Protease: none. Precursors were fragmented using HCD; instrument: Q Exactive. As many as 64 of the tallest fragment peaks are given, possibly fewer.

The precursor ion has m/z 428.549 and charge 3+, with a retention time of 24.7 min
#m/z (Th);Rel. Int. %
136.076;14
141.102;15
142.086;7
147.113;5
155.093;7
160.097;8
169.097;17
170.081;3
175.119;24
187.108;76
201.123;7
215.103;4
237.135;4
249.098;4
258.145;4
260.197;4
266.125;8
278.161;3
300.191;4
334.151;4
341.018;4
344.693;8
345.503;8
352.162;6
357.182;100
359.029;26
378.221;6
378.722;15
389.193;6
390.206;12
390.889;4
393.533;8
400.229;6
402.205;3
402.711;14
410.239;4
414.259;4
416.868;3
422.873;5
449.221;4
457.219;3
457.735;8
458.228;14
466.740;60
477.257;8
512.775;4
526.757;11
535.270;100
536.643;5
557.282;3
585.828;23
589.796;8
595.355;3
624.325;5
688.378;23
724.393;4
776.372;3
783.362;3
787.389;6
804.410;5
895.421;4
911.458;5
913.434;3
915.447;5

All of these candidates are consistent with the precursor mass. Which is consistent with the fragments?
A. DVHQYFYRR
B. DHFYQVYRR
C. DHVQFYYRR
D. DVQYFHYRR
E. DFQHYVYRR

A: DVHQYFYRR.

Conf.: confident
Peak identities: 136.076 -> Imm-Y, 175.119 -> y1, 187.108 -> a2, 215.103 -> b2, 237.135 -> internal VH, 266.125 -> internal HQ, 334.151 -> b3-18, 352.162 -> b3, 357.182 -> y7^3, 390.206 -> y8^3, 402.711 -> y5^2, 422.873 -> prec-17^3, 458.228 -> y6-17^2, 466.740 -> y6^2, 477.257 -> y3-17, 526.757 -> y7-17^2, 535.270 -> y7^2, 624.325 -> y4-17, 787.389 -> y5-17, 804.410 -> y5, 915.447 -> y6-17